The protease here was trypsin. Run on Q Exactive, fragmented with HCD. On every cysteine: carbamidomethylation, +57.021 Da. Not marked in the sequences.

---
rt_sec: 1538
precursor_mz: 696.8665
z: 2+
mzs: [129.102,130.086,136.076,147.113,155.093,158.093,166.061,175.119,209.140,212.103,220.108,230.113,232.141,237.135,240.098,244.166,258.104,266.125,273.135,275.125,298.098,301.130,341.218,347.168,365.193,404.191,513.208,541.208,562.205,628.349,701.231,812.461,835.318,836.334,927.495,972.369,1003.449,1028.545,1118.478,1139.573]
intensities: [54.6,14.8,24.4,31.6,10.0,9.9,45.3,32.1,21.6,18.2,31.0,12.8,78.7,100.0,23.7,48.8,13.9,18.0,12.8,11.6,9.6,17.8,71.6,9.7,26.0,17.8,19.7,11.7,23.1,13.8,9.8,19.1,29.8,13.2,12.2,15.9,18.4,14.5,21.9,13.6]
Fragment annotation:
129.10: y1-H2O
130.09: y1-NH3
147.11: y1
209.14: a2
237.14: b2
365.19: b3
628.35: y6
812.46: y8
927.50: y9
1028.55: y10
1139.57: y11-NH3
Plausible peptides:
  VHQTN(deam)AISGHSLK, probability 0.99
Theoretical neutral mass: 1391.7157 Da; Share of listed intensity explained: 32%; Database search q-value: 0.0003